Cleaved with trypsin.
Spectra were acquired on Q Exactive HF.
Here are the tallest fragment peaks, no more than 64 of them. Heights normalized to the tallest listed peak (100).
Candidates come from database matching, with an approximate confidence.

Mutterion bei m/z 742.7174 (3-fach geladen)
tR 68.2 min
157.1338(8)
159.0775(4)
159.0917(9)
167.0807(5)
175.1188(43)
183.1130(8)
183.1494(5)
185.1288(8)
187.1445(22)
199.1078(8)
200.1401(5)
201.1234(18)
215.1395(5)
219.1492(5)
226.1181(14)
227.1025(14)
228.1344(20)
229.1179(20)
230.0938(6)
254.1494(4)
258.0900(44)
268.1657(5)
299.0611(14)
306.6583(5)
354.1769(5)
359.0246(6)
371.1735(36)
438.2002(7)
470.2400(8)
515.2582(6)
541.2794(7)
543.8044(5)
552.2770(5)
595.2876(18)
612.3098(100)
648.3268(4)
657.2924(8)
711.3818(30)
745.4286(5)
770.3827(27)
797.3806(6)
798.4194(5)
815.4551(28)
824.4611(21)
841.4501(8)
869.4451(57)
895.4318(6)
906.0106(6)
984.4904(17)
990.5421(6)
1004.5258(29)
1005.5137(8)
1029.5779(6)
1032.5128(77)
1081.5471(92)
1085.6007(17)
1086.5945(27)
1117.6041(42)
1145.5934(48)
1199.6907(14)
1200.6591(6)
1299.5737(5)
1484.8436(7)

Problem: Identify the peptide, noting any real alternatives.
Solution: NGAREEIVYIPC(cam)IVPPQDR (very strong)

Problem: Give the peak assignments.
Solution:
175.1188: y1
226.1181: int. PQ
230.0938: int. PC(cam)-CO
258.0900: int. PC(cam)
306.6583: y5++
371.1735: int. IPC(cam)
438.2002: int. PPQD
470.2400: int. PC(cam)IV
515.2582: y4
541.2794: y9++
595.2876: y5-NH3
612.3098: y5
657.2924: b6
711.3818: y6
770.3827: b7
824.4611: y7
841.4501: a8
869.4451: b8
984.4904: y8
1032.5128: b9
1081.5471: y9
1117.6041: a10
1145.5934: b10

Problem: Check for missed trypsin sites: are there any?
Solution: Yes: after R4 (1 in all).

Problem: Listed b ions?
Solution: b6, b7, b8, b9 and b10.

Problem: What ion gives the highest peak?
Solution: m/z 612.3098: y5, the last 5 residues (PPQDR), charge 1+.

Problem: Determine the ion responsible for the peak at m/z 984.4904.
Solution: Identity of m/z 984.4904: y8 - the last 8 residues (CIVPPQDR), charge 1+.